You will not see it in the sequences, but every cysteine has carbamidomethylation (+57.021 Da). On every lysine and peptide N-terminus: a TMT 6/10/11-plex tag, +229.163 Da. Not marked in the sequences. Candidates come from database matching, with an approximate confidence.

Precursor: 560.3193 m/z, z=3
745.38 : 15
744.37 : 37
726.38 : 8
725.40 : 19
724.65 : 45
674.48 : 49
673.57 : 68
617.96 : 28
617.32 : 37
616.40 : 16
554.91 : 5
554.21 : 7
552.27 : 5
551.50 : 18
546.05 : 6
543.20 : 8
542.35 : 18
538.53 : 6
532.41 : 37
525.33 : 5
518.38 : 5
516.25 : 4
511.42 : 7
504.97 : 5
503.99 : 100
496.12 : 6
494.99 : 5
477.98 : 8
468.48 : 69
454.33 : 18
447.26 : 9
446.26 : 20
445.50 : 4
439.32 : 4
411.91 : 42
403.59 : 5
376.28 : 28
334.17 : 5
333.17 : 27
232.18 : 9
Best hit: YAFNPLAGGLLTGR [high]
Modified residues: only the fixed ones; Formula: C75[13C]4H124N19[15N]O20; Calculated mass: 1677.9405 Da; Explained intensity: 58%; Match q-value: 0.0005; Protein: Aldo-keto reductase family 7 member A3 (Akr7a3, P38918); Position in protein: 191-204; Protein's organism: Rattus norvegicus; Neutral mass: 1677.936 Da; Order not fixed by the main ion series: Y1-N4, P5-L6, G9-L10, G13-R14
Peaks accounted for: 232.18: y2; 333.17: y3; 446.26: y4; 477.98: y10^2; 494.99: b7-H2O^2; 503.99: b7^2; 532.41: b8^2; 542.35: y5-NH3; 543.20: y5-NH3+i; 616.40: y6; 617.32: b10^2; 673.57: y7 or b11^2; 724.65: b12^2; 725.40: b4; 726.38: b4+i; 744.37: y8; 745.38: y8+i

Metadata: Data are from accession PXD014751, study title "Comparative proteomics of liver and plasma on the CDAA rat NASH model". Source species: Rattus norvegicus. Sample conditions: strain: Han Wistar (RjHan:WI); time: 12 weeks on diet; diet: CDAA and CSAA animals mixed in one TMT plex. The digesting enzyme was trypsin. Spectra from Orbitrap Fusion Lumos, fragmentation method CID. Fragments were measured at unit resolution, so match them within 0.5 m/z.